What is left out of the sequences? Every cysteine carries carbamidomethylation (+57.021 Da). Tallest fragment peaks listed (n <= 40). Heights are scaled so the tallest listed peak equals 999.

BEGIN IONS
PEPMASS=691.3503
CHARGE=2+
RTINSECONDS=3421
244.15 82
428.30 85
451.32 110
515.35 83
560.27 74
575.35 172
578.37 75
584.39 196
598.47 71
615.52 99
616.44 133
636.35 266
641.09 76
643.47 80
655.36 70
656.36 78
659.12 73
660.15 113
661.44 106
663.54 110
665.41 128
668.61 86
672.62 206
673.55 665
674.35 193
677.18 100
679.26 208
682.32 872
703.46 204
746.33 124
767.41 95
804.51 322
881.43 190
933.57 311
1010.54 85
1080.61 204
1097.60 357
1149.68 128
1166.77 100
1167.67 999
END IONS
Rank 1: TISFETSTSSVSK(+8.01)
Posterior probability: 0.99
Matched intensity: 56% | Protein's organism: Staphylococcus aureus | Measured neutral mass: 1380.686 Da | Residues the ladder does not order: S10-K13
Peak labels: 428.30 is y4, 515.35 is y5, 616.44 is y6, 703.46 is y7, 804.51 is y8, 933.57 is y9, 1080.61 is y10, 1167.67 is y11, 584.39 is y11(2+), 641.09 is y12(2+), 578.37 is b5, 679.26 is b6, 598.47 is y6-H2O, 1149.68 is y11-H2O, 575.35 is y11-H2O(2+), 560.27 is b5-H2O, 661.44 is b6-H2O, 682.32 is parent-H2O(2+)

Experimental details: In terms of species, the sample is from Staphylococcus aureus subsp. aureus str. Newman. Digestion: trypsin. Fragmentation by CID. The fragment scans are low resolution (about ±0.5 m/z).